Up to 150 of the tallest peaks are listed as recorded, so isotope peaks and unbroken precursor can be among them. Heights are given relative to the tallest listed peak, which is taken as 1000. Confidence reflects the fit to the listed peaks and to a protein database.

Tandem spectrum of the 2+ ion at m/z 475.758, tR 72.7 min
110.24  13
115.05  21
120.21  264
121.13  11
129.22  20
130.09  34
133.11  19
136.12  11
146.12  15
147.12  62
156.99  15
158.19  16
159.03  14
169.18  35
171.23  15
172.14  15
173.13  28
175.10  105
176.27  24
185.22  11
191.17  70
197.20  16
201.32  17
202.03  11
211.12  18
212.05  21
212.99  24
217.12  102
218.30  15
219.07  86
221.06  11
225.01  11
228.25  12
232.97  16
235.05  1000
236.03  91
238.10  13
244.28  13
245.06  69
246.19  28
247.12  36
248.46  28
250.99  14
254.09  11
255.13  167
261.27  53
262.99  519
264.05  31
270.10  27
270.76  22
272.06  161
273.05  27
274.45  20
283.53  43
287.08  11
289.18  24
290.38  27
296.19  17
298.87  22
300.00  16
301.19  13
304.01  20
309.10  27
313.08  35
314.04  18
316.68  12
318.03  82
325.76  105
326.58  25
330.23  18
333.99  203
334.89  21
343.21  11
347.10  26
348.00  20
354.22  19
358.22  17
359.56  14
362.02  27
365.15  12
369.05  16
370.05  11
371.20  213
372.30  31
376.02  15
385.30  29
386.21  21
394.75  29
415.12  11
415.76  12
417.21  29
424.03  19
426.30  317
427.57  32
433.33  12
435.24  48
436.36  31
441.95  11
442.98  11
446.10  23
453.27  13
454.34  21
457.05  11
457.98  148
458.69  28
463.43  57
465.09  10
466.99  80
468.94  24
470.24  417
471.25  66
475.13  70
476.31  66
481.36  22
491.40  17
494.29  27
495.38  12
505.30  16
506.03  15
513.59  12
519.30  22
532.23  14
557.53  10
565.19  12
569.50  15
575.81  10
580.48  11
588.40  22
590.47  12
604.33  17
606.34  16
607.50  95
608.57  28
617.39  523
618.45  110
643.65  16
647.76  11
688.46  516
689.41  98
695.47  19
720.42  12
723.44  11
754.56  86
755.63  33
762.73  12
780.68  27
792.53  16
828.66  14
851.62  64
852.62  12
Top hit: DFAFVVPR, confident
Mods: none
Chemical formula: C46H67N11O11
Monoisotopic mass: 949.5022 Da
Matched intensity: 54%
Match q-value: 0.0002
Protein: Phenylalanine--tRNA ligase beta subunit (pheT, A0AAX3WMI9)
Location: 721-728
Organism: Methylorubrum extorquens
Observed mass: 949.501 Da
Order taken from the database: D1-F2
Assigned peaks: 175.10 y1, 272.06 y2, 371.20 y3, 470.24 y4, 617.39 y5, 688.46 y6, 262.99 b2, 333.99 b3, 255.13 y2-NH3, 245.06 b2-H2O, 235.05 a2, 120.21 imm(F), 372.30 y3 isotope, 471.25 y4 isotope, 618.45 y5 isotope, 689.41 y6 isotope

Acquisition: Origin (species): Methylorubrum extorquens PA1. Experimental condition: strain: PA1; material: bacterial cells; setting: in planta (Arabidopsis thaliana phyllosphere). Proteolytic enzyme: trypsin. The measurements used Orbitrap Fusion as the mass spectrometer and HCD for fragmentation. Low-resolution MS/MS; allow 0.5 m/z on fragment masses.